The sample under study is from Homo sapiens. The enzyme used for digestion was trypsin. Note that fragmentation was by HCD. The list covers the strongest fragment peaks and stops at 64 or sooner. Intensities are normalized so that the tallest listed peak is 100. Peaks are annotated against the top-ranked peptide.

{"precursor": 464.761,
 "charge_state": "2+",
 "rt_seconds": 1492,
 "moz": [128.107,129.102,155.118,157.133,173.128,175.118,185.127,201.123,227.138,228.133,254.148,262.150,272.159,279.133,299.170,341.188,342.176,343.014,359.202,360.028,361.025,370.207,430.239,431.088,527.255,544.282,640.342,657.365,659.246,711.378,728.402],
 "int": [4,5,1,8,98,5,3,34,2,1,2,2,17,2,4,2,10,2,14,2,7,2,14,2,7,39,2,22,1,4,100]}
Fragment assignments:
m/z 175.118: y1
m/z 262.150: y2
m/z 359.202: y3
m/z 430.239: y4
m/z 544.282: y5
m/z 657.365: y6
m/z 728.402: y7
m/z 201.123: b2
m/z 272.159: b3
m/z 341.188: y3-H2O
m/z 342.176: y3-NH3
m/z 527.255: y5-NH3
m/z 640.342: y6-NH3
m/z 711.378: y7-NH3
m/z 254.148: b3-H2O
m/z 173.128: a2
m/z 157.133: internal AL-CO
m/z 185.127: internal AL
m/z 228.133: internal LN
m/z 299.170: internal ALN
m/z 370.207: internal ALNA
Top candidate: TVALNAPSR
Match confidence: secure, 99%
Chemical formula: C39H69N13O13 | Calculated monoisotopic mass: 927.5138 Da | Bond coverage: 7 of 8 | From protein: Uncharacterized protein C12orf50 (C12orf50, Q8NA57) | Protein positions: 344-352 | Measured neutral mass: 927.507 Da | Residues the ladder does not order: T1-V2